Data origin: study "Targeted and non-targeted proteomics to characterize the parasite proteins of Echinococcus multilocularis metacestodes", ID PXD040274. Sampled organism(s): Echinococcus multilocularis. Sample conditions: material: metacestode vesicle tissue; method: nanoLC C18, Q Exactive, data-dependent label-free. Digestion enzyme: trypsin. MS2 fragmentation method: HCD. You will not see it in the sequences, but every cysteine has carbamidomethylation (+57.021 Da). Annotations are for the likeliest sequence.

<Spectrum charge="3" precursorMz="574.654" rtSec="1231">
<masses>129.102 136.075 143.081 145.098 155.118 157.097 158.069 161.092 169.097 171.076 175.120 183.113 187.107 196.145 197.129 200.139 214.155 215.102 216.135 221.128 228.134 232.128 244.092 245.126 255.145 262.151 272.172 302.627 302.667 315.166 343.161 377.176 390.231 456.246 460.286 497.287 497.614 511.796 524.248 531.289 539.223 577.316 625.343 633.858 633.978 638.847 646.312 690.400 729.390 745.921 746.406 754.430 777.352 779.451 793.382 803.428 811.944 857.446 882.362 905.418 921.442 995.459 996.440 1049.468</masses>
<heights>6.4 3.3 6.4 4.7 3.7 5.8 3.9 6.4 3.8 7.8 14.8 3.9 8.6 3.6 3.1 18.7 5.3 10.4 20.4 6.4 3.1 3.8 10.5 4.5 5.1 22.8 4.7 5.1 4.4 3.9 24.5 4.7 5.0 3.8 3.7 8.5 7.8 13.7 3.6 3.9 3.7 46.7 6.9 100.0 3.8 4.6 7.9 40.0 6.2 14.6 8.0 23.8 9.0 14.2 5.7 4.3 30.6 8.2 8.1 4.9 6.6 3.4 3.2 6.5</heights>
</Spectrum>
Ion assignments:
- 175.120: y1+
- 272.172: y2+
- 779.451: y8+
- 390.231: y8++
- 511.796: y10++
- 577.316: y11++
- 633.858: y12++
- 690.400: y13++
- 754.430: y14++
- 811.944: y15++
- 215.102: b2+
- 343.161: b3+
- 456.246: b4+
- 255.145: y2-NH3+
- 625.343: y12-NH3++
- 745.921: y14-NH3++
- 803.428: y15-NH3++
- 187.107: a2+
- 315.166: a3+
- 169.097: int(PA)
- 244.092: int(DQ)
Peptide: VDQIIMSRPAGGPKPR
Conf.: secure
Alternative assignments: none
Modified residues: none; Chemical formula: C74H128N24O21S; Calculated mass: 1720.9407 Da; Explained intensity: 59%; Protein match: T-complex protein 1 subunit theta (EmuJ_000683800, A0A068YAT9); Protein positions: 522-537; Species: Echinococcus multilocularis; Order taken from the database: S7-R8, P9-K14
Probably mixed in: VGSGAMDDLQR (2+, m/z 574.77): b2+ 157.097, y4+ 531.289, y5+ 646.312, y6+ 777.352, y8+ 905.418, y10+ 1049.468